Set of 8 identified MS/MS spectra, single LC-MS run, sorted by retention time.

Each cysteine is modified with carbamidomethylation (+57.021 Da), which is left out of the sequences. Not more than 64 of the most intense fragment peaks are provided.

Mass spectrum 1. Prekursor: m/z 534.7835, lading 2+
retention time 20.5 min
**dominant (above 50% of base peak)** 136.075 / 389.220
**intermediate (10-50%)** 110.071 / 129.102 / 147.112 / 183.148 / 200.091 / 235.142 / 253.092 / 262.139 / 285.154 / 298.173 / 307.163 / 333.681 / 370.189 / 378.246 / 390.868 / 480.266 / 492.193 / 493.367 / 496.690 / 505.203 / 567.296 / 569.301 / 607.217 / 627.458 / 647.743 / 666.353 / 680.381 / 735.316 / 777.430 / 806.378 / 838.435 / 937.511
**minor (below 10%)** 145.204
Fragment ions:
y4	480.27
y5 +S	567.30
y6 +L	680.38
y7 +P	777.43
y7 2+	389.22
internal PLS	298.17
imm(H)	110.07
imm(Y)	136.08
Match: GAYPLSPAHR, probability 90%
Likely co-fragmented peptide: SARTEPPVVPPAEPR (3+, m/z 534.96): y5 569.30, y6 666.35, b8 838.44, b9 937.51

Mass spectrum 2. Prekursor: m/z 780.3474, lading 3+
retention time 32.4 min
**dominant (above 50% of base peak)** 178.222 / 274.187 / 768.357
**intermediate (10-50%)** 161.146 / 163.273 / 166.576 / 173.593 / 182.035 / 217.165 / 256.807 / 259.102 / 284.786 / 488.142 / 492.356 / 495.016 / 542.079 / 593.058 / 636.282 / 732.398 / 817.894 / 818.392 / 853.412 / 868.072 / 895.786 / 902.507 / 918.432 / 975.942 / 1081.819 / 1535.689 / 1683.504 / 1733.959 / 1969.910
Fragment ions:
y2 +VR	274.19
y7	732.40
y9 +AV	902.51
y15	1535.69
y15 2+	768.36
y16 2+ +V	817.89
y17 2+ +A	853.41
b3 +SGN	259.10
b5-NH3	488.14
y16 2+ M+1	818.39
Match: SGNMDEAVSGNMDEAVSAGKDVR, probability 90%
Protein: Probable arabinosyltransferase A (MSMEG_6389, A0R614)
Species: Mycolicibacterium smegmatis

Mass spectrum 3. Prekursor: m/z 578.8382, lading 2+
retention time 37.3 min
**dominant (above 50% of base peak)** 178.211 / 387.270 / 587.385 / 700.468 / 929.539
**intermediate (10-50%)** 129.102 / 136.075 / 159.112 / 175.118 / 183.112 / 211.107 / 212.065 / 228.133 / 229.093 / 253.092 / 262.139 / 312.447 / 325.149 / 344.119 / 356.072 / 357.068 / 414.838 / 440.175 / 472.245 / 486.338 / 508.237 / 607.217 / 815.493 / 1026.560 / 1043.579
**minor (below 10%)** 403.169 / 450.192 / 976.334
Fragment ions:
y1 +R	175.12
y3 +IV	387.27
y4 +V	486.34
y5 +T	587.39
y6 +L	700.47
y7 +D	815.49
y8 +N	929.54
y9 +N	1043.58
b2 +IN	228.13
y9-NH3	1026.56
b2-NH3	211.11
b3-NH3	325.15
b4-NH3	440.18
internal NN	229.09
internal NND	344.12
Match: INNDLTVIVR, probability 99%
Protein: Integral membrane indolylacetylinositol arabinosyltransferase EmbC (embC, I7FMU5)
Species: Mycolicibacterium smegmatis

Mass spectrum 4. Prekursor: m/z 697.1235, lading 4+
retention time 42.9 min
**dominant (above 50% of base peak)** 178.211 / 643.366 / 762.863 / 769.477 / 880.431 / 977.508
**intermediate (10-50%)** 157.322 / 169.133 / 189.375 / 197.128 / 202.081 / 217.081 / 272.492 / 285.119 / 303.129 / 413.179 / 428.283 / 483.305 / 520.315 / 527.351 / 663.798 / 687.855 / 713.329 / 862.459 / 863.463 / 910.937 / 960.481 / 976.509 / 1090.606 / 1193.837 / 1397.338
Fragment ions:
y4	428.28
y5 +V	527.35
y7 +IE	769.48
y9 2+ +PV	483.31
b12 2+	663.80
b13 2+ +V	713.33
b14 2+ +V	762.86
b18 2+	910.94
Match: LCAEPHPPTGHEVVPAGAPVIEVPALK, probability 90%
Protein: Transmembrane ATP-binding protein ABC transporter cydD (cydD, I7FLK3)
Species: Mycolicibacterium smegmatis

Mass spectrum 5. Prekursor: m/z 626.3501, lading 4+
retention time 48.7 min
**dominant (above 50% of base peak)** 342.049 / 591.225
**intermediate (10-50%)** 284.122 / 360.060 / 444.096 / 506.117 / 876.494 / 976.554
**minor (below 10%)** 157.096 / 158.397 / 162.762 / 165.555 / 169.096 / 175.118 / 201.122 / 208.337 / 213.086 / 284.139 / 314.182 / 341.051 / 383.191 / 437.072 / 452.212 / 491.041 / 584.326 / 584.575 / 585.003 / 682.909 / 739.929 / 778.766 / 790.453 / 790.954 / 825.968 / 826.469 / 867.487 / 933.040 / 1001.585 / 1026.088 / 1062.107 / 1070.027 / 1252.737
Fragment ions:
y1 +R	175.12
y9	1001.59
y12 2+ +IHL	682.91
y13 2+ +N	739.93
y14 2+ +T	790.45
y15 2+ +A	825.97
y16 2+ +T	876.49
y17 2+ +L	933.04
y18 2+ +S	976.55
y19 2+ +V	1026.09
y22 3+ +PDA	778.77
y22 4+	584.33
b2 +PA	169.10
b5 +PDA	452.21
y16-H2O 2+	867.49
internal APD	284.12
internal PDAV	383.19
y22 4+ M+1	584.58
y14 2+ M+1	790.95
y15 2+ M+1	826.47
Match: PAPDAVSLTATNIHLAFGPNKVLR, probability 90%
Protein: ABC transporter, ATP-binding protein GluA (MSMEG_6911, A0R7H1)
Species: Mycolicibacterium smegmatis

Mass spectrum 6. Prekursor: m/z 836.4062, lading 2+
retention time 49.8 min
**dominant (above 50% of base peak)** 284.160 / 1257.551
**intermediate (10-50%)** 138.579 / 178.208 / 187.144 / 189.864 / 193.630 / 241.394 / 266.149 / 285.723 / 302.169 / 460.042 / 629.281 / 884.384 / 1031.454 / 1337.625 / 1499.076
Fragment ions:
y7	884.38
y8 +F	1031.45
y10 +PE	1257.55
y10 2+	629.28
b3 +LST	302.17
b3-H2O	284.16
Match: LSTLPEFDYATCVR, probability 90%
Protein: Transcriptional regulator, TetR family protein (MSMEG_1430, A0QSC4)
Species: Mycolicibacterium smegmatis

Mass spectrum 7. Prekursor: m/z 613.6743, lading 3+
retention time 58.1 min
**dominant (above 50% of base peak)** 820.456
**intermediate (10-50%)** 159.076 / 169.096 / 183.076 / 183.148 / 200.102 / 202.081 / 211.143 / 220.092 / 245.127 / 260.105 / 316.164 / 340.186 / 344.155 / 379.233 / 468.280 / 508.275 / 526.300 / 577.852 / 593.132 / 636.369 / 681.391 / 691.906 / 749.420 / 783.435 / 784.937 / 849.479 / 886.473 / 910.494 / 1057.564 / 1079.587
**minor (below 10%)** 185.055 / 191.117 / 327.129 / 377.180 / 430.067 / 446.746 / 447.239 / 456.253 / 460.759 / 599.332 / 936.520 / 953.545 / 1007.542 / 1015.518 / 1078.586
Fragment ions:
y11 2+	577.85
y13 2+ +EV	691.91
y14 2+ +D	749.42
y15 2+ +A	784.94
y16 2+ +A	820.46
b2 +AQ	200.10
b2-NH3	183.08
Match: AQAADEVAALRAELAALR, probability 90%

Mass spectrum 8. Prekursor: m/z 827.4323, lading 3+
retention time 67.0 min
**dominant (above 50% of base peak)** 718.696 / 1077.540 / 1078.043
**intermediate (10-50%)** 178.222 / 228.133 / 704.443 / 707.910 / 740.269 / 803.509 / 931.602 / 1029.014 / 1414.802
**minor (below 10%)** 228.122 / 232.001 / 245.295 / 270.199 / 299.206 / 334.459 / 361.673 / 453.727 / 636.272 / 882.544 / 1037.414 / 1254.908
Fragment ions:
y6	704.44
y7 +V	803.51
y8 +K	931.60
y12	1414.80
y12 2+	707.91
y18 2+	1029.01
y19 2+ +P	1077.54
b3 +AGV	228.13
y19 2+ M+1	1078.04
Match: AGVVPPAEDDDPAEWKVFLGVLR, probability 90%
Protein: Adenosylhomocysteinase (ahcY, A4ZHR8)
Species: Mycolicibacterium smegmatis

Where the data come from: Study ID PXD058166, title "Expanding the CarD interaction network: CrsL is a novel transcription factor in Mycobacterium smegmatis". Species sampled: Mycolicibacterium smegmatis. Sample details: material: cells; genotype: wild type (untagged); time: stationary phase (24 h); medium: Middlebrook 7H9 with 0.2% glycerol and 0.05% Tween 80; extract: anti-FLAG immunoprecipitation eluate. The sample was digested using trypsin. Data were collected with HCD fragmentation on Orbitrap Fusion Lumos.